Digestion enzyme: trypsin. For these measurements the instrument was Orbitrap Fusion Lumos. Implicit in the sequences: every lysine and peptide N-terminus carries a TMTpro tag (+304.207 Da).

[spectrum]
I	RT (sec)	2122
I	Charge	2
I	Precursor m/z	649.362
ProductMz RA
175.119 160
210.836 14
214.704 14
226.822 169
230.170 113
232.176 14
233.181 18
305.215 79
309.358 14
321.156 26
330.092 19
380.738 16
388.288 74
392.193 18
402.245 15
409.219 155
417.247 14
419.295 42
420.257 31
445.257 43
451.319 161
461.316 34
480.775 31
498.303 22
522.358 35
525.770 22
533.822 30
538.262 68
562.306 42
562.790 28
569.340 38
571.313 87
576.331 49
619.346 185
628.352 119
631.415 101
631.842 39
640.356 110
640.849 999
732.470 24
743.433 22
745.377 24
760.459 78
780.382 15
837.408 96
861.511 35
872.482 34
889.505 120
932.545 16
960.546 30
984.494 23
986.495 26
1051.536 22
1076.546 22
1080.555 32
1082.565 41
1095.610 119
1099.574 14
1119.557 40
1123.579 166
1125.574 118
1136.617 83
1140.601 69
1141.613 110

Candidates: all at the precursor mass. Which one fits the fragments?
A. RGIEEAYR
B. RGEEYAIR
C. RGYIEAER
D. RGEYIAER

Answer: A
Matched b and y fragment ions: 14 for A, 5 for B, 5 for C and 5 for D.

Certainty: high, 99%
Peak annotations: 640.849 -> precursor-17^2+, 175.119 -> y1, 409.219 -> y3, 889.505 -> b5, 640.356 -> precursor-18^2+, 631.415 -> b3, 837.408 -> y7, 305.215 -> cleaved tag, 760.459 -> b4, 538.262 -> y4, 445.257 -> b5^2+, 562.306 -> b7^2+, 861.511 -> a5, 872.482 -> b5-17, 461.316 -> b1, 480.775 -> b6^2+, 960.546 -> b6, 321.156 -> y2-17, 732.470 -> a4, 743.433 -> b4-17, 392.193 -> y3-17, 932.545 -> a6, 380.738 -> b4^2+, 780.382 -> y6